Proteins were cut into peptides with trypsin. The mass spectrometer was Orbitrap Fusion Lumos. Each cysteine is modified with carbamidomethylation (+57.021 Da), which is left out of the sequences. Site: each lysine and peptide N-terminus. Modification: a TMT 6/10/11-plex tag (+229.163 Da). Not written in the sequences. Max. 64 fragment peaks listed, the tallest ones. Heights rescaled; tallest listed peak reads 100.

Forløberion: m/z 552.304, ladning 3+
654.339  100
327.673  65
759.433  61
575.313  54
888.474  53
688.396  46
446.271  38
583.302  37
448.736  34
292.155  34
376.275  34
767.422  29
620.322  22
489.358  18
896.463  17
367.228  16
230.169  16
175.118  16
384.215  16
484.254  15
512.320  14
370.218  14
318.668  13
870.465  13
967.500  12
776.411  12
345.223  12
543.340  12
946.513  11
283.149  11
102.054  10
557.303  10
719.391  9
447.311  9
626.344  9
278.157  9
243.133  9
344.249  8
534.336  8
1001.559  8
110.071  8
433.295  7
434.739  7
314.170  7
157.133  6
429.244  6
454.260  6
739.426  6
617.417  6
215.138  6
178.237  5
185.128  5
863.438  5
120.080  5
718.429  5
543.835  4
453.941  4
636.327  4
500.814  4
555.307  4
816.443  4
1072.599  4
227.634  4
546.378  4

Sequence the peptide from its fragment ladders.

From precursor m/z 552.304 and charge 3+, the neutral mass comes to 1653.890 Da.

y series, reading in from the C-terminus, initial value water plus a proton (19.018):
y1 175.118: +156.100 = R
y3 345.223: +170.105 = a gap that could be A + V, or G + L/I
y4 446.271: +101.048 = T
y5 575.313: +129.042 = E
y6 688.396: +113.083 = L/I
y7 759.433: +71.037 = A
y8 888.474: +129.041 = E
y9 1001.559: +113.085 = L/I
y10 1072.599: +71.040 = A
From the final y ion to the whole peptide (MH+): 582.30 = unidentified residues

In the b series, reading runs from the N-terminus and begins at a proton (1.007):
b1 367.228: +366.221 = H with the terminal +229.16
b2 454.260: +87.032 = S
b3 583.302: +129.042 = E
b4 654.339: +71.037 = A
b5 767.422: +113.083 = L/I
b6 896.463: +129.041 = E
b7 967.500: +71.037 = A

These steps get as far as HSEALEALET(170.105 Da)R, leaving the gaps open. I and L are not distinguished.

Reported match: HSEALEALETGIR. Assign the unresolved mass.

The gap of 170.105 is GI, calculated 170.106.
Its calculated mass is 1653.889 Da, and the precursor gives 1653.890.

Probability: 99%
Peak annotations: 654.339: b(4), 327.673: b(4)^2, 759.433: y(7), 575.313: y(5), 888.474: y(8), 688.396: y(6), 446.271: y(4), 583.302: b(3), 448.736: b(6)^2, 292.155: b(3)^2, 767.422: b(5), 896.463: b(6), 367.228: b(1), 230.169: intact tag, 175.118: y(1), 384.215: b(5)^2, 484.254: b(7)^2, 318.668: b(4)-H2O^2, 870.465: y(8)-H2O, 967.500: b(7), 345.223: y(3), 283.149: b(3)-H2O^2, 102.054: Imm-E, 557.303: y(5)-H2O, 626.344: a(4), 243.133: internal LE, 1001.559: y(9), 110.071: Imm-H, 314.170: internal EAL, 157.133: internal AL-CO, 429.244: y(4)-NH3, 454.260: b(2), 739.426: a(5), 215.138: internal LE-CO, 185.128: internal AL, 636.327: b(4)-H2O, 555.307: a(3), 1072.599: y(10), 227.634: b(2)^2